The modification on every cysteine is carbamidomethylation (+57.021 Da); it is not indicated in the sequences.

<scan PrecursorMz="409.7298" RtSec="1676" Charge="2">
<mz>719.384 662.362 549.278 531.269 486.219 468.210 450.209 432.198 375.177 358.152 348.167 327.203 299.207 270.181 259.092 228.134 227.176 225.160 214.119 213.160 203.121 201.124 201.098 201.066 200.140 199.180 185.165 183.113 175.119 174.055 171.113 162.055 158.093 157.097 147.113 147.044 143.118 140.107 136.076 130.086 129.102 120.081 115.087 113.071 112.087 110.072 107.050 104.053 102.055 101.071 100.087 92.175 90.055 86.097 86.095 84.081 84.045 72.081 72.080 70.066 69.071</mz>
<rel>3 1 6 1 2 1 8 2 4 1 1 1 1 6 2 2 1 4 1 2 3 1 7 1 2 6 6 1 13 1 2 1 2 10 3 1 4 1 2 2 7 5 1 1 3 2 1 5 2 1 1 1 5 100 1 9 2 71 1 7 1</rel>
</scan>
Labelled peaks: imm. V 72.081, imm. L/I 86.097, imm. R-NH3 112.087, a2 129.102, GL-CO internal 143.118, b2 157.097, y1-NH3 158.093, GL internal 171.113, y1 175.119, LV-CO internal 185.165, LV internal 213.160, b3 270.181, GLVG internal 327.203, y2-H2O 375.177, y3-H2O 432.198, y3 450.209, y4-H2O 531.269, y4 549.278, y5 662.362, y6 719.384
Plausible peptides:
1) VGLVGW[+31.9898]R [0.90]
Modifications: dioxidation on W6
Protein: Aspartate-semialdehyde dehydrogenase (asd, B6EIH6)
Order not fixed by the main ion series: G5-W6

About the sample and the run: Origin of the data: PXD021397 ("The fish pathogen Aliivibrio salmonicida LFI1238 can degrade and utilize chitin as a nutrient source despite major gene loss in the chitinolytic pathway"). The sample was taken from Aliivibrio salmonicida LFI1238. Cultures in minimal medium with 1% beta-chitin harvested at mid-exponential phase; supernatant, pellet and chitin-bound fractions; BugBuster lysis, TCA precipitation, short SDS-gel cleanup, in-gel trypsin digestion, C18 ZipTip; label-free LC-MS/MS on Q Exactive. Conditions of this sample: strain: LFI1238; medium: minimal medium with 1% beta-chitin as sole carbon source; time: mid-exponential phase. Cleavage enzyme: trypsin. Fragmentation was carried out by HCD, with Q Exactive as the instrument.